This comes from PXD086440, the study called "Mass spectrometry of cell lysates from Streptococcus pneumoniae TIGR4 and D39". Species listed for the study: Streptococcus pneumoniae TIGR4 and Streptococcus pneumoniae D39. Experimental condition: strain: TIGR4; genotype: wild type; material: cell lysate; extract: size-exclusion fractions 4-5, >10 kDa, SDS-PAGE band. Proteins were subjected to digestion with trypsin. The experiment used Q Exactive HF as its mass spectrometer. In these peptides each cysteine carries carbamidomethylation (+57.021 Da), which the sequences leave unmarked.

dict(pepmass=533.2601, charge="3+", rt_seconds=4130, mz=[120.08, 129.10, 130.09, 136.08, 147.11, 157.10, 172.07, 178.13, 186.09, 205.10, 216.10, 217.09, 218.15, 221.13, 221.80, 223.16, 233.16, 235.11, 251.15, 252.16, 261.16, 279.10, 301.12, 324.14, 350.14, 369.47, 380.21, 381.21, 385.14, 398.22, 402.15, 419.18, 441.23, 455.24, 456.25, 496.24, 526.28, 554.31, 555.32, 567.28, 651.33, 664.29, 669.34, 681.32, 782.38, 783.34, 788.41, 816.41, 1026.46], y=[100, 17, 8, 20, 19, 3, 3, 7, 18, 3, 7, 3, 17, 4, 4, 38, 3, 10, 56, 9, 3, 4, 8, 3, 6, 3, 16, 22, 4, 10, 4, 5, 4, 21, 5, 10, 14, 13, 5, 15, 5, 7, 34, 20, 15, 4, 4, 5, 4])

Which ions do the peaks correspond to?
y1 +K at 147.11; y2 +A at 218.15; y3 +Y at 381.21; y4 +D at 496.24; y5 +A at 567.28; y6 +N at 681.32; b2 +HL at 251.15; b3 +F at 398.22; b4 +G at 455.24; b5 +V at 554.31; b6 +D at 669.34; b7 +F at 816.41; y1-H2O at 129.10; y1-NH3 at 130.09; y9-H2O at 1026.46; b3-H2O at 380.21; b6-H2O at 651.33; a2 at 223.16; a7 at 788.41; internal GV at 157.10; internal NA at 186.09; internal FG at 205.10; internal TN at 216.10; internal YA at 235.11; internal DY at 279.10; internal NAD at 301.12; internal ADY at 350.14; imm F at 120.08; imm Y at 136.08

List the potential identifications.
HLFGVDFTNADYAK
Est. probability: 99%